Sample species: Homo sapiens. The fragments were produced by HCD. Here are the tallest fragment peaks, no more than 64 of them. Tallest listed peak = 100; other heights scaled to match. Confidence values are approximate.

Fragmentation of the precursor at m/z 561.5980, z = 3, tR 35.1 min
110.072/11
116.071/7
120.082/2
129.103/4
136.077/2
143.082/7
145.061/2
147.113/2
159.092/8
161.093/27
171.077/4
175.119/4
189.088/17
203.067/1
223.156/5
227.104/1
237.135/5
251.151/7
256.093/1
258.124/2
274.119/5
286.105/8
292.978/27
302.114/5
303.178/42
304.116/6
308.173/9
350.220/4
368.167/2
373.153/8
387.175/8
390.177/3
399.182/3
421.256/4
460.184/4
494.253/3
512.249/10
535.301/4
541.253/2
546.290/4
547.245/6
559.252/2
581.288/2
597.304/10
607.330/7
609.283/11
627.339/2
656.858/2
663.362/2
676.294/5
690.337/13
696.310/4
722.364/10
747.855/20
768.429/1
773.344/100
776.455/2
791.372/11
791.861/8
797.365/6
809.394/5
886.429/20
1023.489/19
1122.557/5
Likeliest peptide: TSDWAVHIPEEDQR
Probability: 0.99
Modifications: none
Matched intensity: 78%
Cleavages seen: 12 of 13
Residues the ladder does not order: E11-D12
Labelled peaks:
- imm H, 110.072
- imm W, 159.092
- a2, 161.093
- b2-18, 171.077
- y1, 175.119
- b2, 189.088
- internal SD, 203.067
- internal HI-28, 223.156
- internal PE, 227.104
- internal VH, 237.135
- internal HI, 251.151
- internal WA, 258.124
- internal DW-28, 274.119
- b3-18, 286.105
- internal DW, 302.114
- y2, 303.178
- b3, 304.116
- internal AVH, 308.173
- internal VHI, 350.220
- internal DWA, 373.153
- y6(2+), 387.175
- b7-18(2+), 390.177
- b7(2+), 399.182
- internal AVHI, 421.256
- internal SDWA, 460.184
- internal WAVH, 494.253
- y8(2+), 512.249
- y4, 547.245
- y10(2+), 597.304
- y5, 676.294
- y11(2+), 690.337
- y12(2+), 747.855
- y6, 773.344
- y13(2+), 791.372
- b7, 797.365
- y7, 886.429
- y8, 1023.489
- y9, 1122.557